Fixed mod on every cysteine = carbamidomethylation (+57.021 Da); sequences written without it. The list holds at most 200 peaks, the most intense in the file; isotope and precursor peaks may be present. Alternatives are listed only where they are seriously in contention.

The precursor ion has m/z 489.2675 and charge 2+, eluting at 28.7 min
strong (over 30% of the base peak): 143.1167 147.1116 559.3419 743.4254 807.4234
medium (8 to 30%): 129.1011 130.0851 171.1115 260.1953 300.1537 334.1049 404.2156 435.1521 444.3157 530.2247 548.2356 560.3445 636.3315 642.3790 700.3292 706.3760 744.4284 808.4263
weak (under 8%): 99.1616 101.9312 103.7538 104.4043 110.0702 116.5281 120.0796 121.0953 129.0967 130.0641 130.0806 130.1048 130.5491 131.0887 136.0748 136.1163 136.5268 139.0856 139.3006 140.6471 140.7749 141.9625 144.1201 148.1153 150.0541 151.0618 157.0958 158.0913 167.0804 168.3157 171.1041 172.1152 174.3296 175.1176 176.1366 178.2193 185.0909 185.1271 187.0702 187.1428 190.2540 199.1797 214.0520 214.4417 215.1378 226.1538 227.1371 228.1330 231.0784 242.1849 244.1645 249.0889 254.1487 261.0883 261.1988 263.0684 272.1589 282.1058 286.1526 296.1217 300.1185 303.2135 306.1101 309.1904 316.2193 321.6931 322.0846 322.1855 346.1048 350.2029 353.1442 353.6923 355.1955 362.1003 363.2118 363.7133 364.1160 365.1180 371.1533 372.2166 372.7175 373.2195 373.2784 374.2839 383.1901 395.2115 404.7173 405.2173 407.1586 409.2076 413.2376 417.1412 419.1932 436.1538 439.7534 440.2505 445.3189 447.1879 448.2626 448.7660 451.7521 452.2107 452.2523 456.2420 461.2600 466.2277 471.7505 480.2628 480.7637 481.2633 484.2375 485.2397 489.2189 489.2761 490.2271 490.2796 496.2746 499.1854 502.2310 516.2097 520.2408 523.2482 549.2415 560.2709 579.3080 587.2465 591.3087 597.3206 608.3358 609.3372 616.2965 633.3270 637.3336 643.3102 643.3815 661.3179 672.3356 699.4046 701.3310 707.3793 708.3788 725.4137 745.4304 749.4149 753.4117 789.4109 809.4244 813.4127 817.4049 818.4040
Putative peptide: GLTM(ox)DALIK, 99%
Calculated mass: 976.5263 Da | Explained intensity: 75% | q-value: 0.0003 | Protein's organism: Flavobacterium johnsoniae
Ion assignments: 129.1011 (y1-18), 130.0851 (y1-17), 131.0887 (y1-17 iso1), 143.1167 (a2), 144.1201 (a2 iso1), 147.1116 (y1), 148.1153 (y1 iso1), 171.1115 (b2), 172.1152 (b2 iso1), 185.1271 (int AL), 187.0702 (int DA), 187.1428 (int LT-28), 215.1378 (int LT), 231.0784 (int TM(ox)-18), 242.1849 (y2-18), 244.1645 (a3), 249.0889 (int TM(ox)), 254.1487 (b3-18), 260.1953 (y2), 261.1988 (y2 iso1), 263.0684 (int M(ox)D), 272.1589 (b3), 300.1537 (int DAL), 321.6931 (y6-64^2), 334.1049 (int M(ox)DA), 346.1048 (int TM(ox)D-18), 353.6923 (y6^2), 355.1955 (b4-64), 364.1160 (int TM(ox)D), 365.1180 (int TM(ox)D iso1), 372.2166 (y7-64^2), 372.7175 (y7-64^2 iso1), 373.2195 (y7-64^2 iso2), 373.2784 (y3), 374.2839 (y3 iso1), 395.2115 (y7-18^2), 404.2156 (y7^2), 404.7173 (y7^2 iso1), 405.2173 (y7^2 iso2), 413.2376 (int DALI), 419.1932 (b4), 435.1521 (int TM(ox)DA), 436.1538 (int TM(ox)DA iso1), 444.3157 (y4), 445.3189 (y4 iso1), 447.1879 (int M(ox)DAL), 451.7521 (y8-18^2), 452.2523 (y8-18^2 iso1), 480.2628 (prec-18^2), 480.7637 (prec-18^2 iso1), 481.2633 (prec-18^2 iso2), 516.2097 (b5-18), 559.3419 (y5), 560.3445 (y5 iso1), 587.2465 (b6-18), 642.3790 (y6-64), 643.3815 (y6-64 iso1), 700.3292 (b7-18), 701.3310 (b7-18 iso1), 706.3760 (y6), 707.3793 (y6 iso1), 708.3788 (y6 iso2), 743.4254 (y7-64), 744.4284 (y7-64 iso1), 745.4304 (y7-64 iso2), 789.4109 (y7-18), 807.4234 (y7), 808.4263 (y7 iso1), 809.4244 (y7 iso2), 813.4127 (b8-18)

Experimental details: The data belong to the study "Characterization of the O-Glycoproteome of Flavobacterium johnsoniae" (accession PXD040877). Derived from Flavobacterium johnsoniae UW101. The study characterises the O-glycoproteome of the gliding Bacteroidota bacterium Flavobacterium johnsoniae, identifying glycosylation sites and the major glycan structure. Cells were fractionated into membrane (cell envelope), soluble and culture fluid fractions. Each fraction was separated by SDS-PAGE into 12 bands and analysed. Sample conditions: strain: UW101; material: soluble fraction; extract: SDS-PAGE gel bands, trypsin digest. Digestion: trypsin. The mass spectrometer used for acquisition was Orbitrap Fusion Lumos.